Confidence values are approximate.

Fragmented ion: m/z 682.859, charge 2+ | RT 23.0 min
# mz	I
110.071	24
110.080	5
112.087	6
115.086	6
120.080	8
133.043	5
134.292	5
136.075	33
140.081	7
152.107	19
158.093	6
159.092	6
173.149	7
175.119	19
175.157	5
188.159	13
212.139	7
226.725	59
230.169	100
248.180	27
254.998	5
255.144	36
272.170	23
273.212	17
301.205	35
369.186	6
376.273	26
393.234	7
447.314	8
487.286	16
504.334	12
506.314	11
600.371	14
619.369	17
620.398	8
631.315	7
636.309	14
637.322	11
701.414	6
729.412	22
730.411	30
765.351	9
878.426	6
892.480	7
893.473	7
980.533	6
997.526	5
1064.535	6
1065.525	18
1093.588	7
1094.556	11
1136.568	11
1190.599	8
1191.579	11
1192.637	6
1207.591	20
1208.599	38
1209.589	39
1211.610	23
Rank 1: (+229.16)-AWLEYSNPR [99%]
Mods: a TMT 6/10/11-plex tag on the N-terminus
Elemental formula: C60[13C]4H94N15[15N]O17
Share of listed intensity explained: 44%
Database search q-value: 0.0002
Interpreted peaks: 230.169 is whole tag, 255.144 is y2-NH3, 301.205 is b1, 136.075 is imm. Y, 272.170 is y2, 729.412 is b4, 175.119 is y1, 273.212 is a1, 487.286 is b2, 636.309 is y5, 600.371 is b3, 637.322 is y5 isotope, 765.351 is y6, 1190.599 is b8, 893.473 is b5 isotope, 892.480 is b5, 701.414 is a4, 369.186 is y3-NH3, 158.093 is y1-NH3, 112.087 is imm. R-NH3, 159.092 is imm. W, 878.426 is y7, 1064.535 is y8

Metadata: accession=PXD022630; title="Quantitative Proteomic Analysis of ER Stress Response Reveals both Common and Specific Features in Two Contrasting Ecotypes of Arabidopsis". Organism: Arabidopsis thaliana. Recorded for this sample: material: whole seedlings. Protease for the digest: trypsin. Setup: Q Exactive, HCD.